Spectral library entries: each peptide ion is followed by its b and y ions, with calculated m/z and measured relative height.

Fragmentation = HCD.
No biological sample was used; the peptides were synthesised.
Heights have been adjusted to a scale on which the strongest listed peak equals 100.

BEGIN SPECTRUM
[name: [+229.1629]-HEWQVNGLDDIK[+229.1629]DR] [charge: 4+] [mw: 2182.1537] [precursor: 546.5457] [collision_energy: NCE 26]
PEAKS
'637.849': 100 y9++
'405.708': 79 b4++
'687.383': 71 y10++
'580.827': 35 y8++
'496.272': 24 b2
'341.679': 19 b3++
'751.412': 19 y11++
'682.351': 18 b3
'455.243': 16 b5++
'810.410': 14 b4
'495.775': 11 y6++
'438.261': 10 y5++
'380.748': 9 y4++
'367.229': 8 b1
'175.119': 6 y1
'512.264': 6 b6++
'552.317': 6 y7++
'540.775': 5 b7++
'909.478': 3 b5
'248.639': 2 b2++
'425.568': 2 y9+++
'458.591': 2 y10+++
'563.304': 2 y12+++
'844.452': 2 y12++
'501.277': 1 y11+++
'654.830': 1 b9++
'712.344': 1 b10++
END SPECTRUM

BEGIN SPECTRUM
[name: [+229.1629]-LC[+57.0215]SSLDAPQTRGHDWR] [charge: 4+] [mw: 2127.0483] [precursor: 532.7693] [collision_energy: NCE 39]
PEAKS
'361.198': 100 y2
'612.305': 34 y10++
'677.349': 34 b4
'576.786': 32 y9++
'669.819': 30 y11++
'503.285': 22 b2
'590.317': 19 b3
'343.254': 15 b1
'175.119': 12 y1
'384.860': 11 y9+++
'905.460': 8 b6
'726.361': 7 y12++
'528.260': 6 y8++
'464.231': 2 y7++
'769.877': 2 y13++
'790.433': 2 b5
'476.225': 1 y3
END SPECTRUM

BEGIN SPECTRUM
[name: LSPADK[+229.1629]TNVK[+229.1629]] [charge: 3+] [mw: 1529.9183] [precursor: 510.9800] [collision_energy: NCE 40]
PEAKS
'376.276': 100 y1
'617.382': 78 y7++
'475.344': 61 y2
'665.908': 61 y8++
'524.350': 52 y5++
'581.863': 51 y6++
'589.387': 32 y3
'690.435': 24 y4
'201.123': 13 b2
'709.424': 6 y9++
END SPECTRUM